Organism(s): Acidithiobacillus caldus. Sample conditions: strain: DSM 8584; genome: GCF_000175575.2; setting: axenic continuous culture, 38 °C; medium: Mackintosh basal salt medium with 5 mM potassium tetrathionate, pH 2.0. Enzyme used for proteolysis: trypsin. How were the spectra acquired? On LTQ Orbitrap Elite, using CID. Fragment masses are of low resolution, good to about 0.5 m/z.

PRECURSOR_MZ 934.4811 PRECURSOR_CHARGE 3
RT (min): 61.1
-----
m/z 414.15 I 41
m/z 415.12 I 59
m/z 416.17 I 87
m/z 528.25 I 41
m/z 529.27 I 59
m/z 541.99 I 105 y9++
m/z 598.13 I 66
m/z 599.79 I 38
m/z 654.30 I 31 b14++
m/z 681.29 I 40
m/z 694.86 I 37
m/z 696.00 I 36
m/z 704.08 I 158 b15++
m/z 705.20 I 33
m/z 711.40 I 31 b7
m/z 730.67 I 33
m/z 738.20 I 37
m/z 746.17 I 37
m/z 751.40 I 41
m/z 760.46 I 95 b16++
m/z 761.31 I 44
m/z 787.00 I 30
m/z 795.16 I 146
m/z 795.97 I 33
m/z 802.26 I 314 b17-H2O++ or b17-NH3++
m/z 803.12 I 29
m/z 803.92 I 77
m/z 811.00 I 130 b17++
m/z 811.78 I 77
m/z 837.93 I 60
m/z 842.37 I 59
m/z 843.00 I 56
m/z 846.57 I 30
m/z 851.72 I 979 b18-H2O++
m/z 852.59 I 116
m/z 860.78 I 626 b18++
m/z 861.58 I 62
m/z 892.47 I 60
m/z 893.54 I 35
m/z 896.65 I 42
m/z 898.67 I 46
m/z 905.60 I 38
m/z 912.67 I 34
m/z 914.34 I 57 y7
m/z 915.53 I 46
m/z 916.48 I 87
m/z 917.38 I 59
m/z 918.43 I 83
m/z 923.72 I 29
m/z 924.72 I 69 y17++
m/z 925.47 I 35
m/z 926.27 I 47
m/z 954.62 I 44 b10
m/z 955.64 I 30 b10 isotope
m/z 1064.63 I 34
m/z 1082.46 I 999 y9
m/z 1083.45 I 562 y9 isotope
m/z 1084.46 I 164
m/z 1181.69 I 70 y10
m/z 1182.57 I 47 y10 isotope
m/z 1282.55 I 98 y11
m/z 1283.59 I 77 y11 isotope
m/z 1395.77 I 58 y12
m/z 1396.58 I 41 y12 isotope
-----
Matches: {"ERAVAALGGEPQGAVITVPAYFDDAQR": "highly likely"}
Modifications: none
Elemental formula: C123H193N35O40
Precursor error: +2.5 ppm
Intensity explained: 66%
Cleavages seen: 8 of 26
From protein: Chaperone protein HscA homolog (hscA, A0A1E7YJM3)
Stretches of unproven order: E1-L7, G8-E10, P11-A14, P19-A20, Y21-R27